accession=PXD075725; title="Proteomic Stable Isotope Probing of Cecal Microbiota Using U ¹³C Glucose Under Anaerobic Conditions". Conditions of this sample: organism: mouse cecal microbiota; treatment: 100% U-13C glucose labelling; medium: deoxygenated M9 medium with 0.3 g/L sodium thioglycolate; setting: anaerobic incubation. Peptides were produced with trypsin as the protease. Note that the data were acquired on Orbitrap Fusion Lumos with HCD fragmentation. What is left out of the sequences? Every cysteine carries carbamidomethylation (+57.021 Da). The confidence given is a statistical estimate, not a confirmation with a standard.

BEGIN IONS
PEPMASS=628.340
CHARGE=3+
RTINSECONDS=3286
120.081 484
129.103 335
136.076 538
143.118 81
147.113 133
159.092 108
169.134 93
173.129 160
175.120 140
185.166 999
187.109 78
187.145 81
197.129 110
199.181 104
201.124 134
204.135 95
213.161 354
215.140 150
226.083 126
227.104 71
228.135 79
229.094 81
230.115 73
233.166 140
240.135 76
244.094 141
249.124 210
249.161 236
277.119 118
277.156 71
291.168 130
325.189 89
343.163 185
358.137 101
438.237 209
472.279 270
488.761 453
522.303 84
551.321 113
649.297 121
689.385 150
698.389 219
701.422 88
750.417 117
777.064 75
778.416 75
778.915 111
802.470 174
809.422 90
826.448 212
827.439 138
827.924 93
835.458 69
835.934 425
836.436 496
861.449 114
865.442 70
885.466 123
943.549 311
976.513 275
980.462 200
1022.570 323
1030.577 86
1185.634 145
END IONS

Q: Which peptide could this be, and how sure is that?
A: IVNNEKYPVQFIFSGK - 99%

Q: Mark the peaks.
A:
120.081: imm. F
129.103: y(1)-H2O
136.076: imm. Y
147.113: y(1)
169.134: internal PV-CO
185.166: a(2)
187.109: y(2)-NH3
197.129: internal PV
204.135: y(2)
213.161: b(2)
226.083: internal NE-H2O
228.135: internal VQ
229.094: internal NN
244.094: internal NE
291.168: y(3)
325.189: internal PVQ
358.137: internal NNE
438.237: y(4)
551.321: y(5)
698.389: b(6)
778.915: y(13)^2
809.422: y(7)-NH3
826.448: y(7)
835.934: y(14)^2
836.436: y(14)^2 isotope
861.449: b(7)
885.466: y(15)^2
1022.570: y(9)
1185.634: b(10)

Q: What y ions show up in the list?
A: y1, y2, y3, y4, y5, y7, y9, y13, y14 and y15.